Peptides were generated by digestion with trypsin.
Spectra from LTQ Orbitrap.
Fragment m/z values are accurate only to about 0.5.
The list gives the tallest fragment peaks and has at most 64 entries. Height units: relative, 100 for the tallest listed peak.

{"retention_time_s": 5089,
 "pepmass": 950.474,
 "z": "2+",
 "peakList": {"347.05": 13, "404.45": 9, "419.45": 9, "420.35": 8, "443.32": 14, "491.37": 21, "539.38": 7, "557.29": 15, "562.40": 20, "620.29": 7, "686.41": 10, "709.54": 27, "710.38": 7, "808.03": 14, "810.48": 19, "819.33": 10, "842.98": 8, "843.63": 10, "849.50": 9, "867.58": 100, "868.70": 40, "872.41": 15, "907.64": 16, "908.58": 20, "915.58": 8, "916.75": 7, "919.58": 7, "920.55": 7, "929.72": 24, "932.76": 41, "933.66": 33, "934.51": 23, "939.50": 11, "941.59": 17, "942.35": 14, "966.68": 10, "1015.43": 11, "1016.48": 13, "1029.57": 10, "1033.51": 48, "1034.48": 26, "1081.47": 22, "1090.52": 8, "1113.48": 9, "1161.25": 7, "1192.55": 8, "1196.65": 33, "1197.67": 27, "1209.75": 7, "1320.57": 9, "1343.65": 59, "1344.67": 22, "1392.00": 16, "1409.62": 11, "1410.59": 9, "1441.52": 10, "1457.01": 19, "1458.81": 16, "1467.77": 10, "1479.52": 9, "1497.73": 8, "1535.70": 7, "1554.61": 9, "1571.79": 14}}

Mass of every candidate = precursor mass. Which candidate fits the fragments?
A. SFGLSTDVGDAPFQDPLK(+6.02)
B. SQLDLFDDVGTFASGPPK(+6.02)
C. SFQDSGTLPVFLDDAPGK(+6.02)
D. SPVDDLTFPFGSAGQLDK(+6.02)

SQLDLFDDVGTFASGPPK(+6.02), candidate B.

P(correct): 0.99
Explained peaks: y9 867.58 | y13 1343.65 | b9 1033.51 | y9+i 868.70 | y12 1196.65 | y12+i 1197.67 | y7 709.54 | b9+i 1034.48 | b8 934.51 | y13+i 1344.67 | y11 1081.47 | y5 491.37 | y6 562.40 | y8 810.48 | prec-H2O²⁺ 941.59 | b5 557.29 | y15 1571.79 | b9-NH3 1016.48 | b13 1409.62 | b6-H2O 686.41 | y10 966.68 | b7 819.33 | b13+i 1410.59 | b12-H2O 1320.57 | y4 404.45 | y9-H2O 849.50 | y16²⁺ 842.98 | b10 1090.52 | b15-H2O 1535.70 | y7+i 710.38 | b5-H2O 539.38